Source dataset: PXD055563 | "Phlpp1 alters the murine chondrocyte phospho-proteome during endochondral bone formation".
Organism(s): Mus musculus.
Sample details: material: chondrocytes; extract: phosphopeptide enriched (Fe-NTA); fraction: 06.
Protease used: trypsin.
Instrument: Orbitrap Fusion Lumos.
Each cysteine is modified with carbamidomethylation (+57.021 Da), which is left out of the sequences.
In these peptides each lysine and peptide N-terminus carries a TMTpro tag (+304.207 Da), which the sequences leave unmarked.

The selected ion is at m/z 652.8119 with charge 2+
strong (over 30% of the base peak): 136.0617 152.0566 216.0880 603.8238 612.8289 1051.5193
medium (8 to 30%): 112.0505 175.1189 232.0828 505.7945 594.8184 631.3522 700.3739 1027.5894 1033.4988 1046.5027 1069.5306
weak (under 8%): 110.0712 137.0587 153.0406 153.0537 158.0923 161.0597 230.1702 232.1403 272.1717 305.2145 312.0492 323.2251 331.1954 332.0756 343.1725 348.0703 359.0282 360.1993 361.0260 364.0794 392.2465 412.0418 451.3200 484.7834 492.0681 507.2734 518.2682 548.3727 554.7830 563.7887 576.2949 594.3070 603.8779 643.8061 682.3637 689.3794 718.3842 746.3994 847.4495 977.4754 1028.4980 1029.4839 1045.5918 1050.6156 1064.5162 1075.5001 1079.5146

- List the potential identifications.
  * SDS[+79.9663]LGTQGR (0.99)

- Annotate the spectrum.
  603.8238 -> precursor-H3PO4++, 175.1189 -> y1+, 700.3739 -> y7-H3PO4+, 631.3522 -> y6+, 576.2949 -> b3-H3PO4+, 507.2734 -> b2+, 518.2682 -> y5+, 305.2145 -> whole tag, 689.3794 -> b4-H3PO4+, 746.3994 -> b5-H3PO4+, 158.0923 -> y1-NH3+, 232.1403 -> y2+, 643.8061 -> precursor-H2O++, 392.2465 -> b1+, 343.1725 -> y3-NH3+, 847.4495 -> b6-H3PO4+, 360.1993 -> y3+

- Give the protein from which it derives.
  Protein FAM83H (Fam83h, Q148V8), residues 1126 to 1134.

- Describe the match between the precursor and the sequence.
  The m/z calculates to 652.8120, so the error is -0.1 ppm.

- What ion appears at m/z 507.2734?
  m/z 507.2734 is due to b2+, that is, the first 2 residues (SD), charge 1+.